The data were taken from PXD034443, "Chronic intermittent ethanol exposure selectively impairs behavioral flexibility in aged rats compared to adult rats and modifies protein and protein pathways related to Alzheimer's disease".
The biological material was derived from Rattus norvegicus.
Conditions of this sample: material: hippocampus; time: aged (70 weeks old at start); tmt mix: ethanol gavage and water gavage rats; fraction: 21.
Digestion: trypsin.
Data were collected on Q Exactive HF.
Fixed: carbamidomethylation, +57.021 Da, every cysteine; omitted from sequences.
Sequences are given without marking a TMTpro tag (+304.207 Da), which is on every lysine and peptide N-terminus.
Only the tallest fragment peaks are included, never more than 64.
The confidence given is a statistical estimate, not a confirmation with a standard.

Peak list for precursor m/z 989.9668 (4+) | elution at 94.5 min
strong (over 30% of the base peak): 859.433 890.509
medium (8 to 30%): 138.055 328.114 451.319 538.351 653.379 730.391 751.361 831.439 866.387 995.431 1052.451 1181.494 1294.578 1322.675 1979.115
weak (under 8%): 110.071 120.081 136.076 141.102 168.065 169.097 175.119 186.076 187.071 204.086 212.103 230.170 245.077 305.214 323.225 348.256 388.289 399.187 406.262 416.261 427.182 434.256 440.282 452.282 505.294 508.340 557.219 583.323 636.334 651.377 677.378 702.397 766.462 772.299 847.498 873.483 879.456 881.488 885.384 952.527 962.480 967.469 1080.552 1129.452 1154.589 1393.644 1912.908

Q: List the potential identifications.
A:
1. EAMDDEGELVPDDVSEEIEDLPASDADLDSK (high)

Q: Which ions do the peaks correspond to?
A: {"y1": 451.319, "y2": 538.351, "y3": 653.379, "y4": 766.462, "y5": 881.488, "y6": 952.527, "y8": 1154.589, "y10": 1322.675, "b1": 434.256, "b2": 505.294, "b3": 636.334, "b4": 751.361, "b5": 866.387, "b6": 995.431, "b7": 1052.451, "b8": 1181.494, "b9": 1294.578, "b10": 1393.644, "a1": 406.262, "int PDD": 328.114, "int VPDD": 427.182, "int PASDAD": 557.219, "intact tag": 305.214}

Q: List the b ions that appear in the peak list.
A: b1, b2, b3, b4, b5, b6, b7, b8, b9 and b10.